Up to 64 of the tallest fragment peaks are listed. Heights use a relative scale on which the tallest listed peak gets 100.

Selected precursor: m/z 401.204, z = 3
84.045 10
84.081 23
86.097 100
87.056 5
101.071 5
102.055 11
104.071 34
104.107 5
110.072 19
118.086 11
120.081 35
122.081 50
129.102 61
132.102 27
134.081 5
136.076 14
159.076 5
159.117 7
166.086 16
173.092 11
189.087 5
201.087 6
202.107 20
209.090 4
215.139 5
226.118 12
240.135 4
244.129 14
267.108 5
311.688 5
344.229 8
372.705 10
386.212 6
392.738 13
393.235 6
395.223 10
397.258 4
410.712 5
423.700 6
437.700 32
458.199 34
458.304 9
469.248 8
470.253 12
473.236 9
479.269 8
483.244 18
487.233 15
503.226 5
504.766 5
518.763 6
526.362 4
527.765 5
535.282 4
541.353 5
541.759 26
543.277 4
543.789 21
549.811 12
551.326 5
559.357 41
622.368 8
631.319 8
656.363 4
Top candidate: GERDIKEHAF
Assignment confidence: 0.99
PTMs: none; Molecular formula: C52H80N16O17; Share of listed intensity explained: 33%; Protein: Protein kinase C beta type (PRKCB, P05771); Residues whose order the peaks leave open: G1-D4, E7-H8
What each peak is: 86.097: L/I immonium | 120.081: F immonium | 458.199: b4+ | 84.081: K-NH3 immonium | 110.072: H immonium | 483.244: b8++ | 166.086: y1+ | 102.055: E immonium | 372.705: y6++ | 84.045: E-H2O immonium | 631.319: y5+ | 518.763: b9++ | 159.076: a2+ | 503.226: y4+

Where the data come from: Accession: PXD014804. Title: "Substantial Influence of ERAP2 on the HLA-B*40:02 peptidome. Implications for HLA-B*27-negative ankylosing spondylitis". The material is from Homo sapiens. Sample details: strain: HMy2.C1R transfected with HLA-B*40:02; material: B lymphoblastoid cells; extract: HLA class I-bound peptides (W6/32 immunoaffinity, acid elution). The peptides under study were measured in the absence of a protease digestion step. Instrument and fragmentation method: Q Exactive, HCD.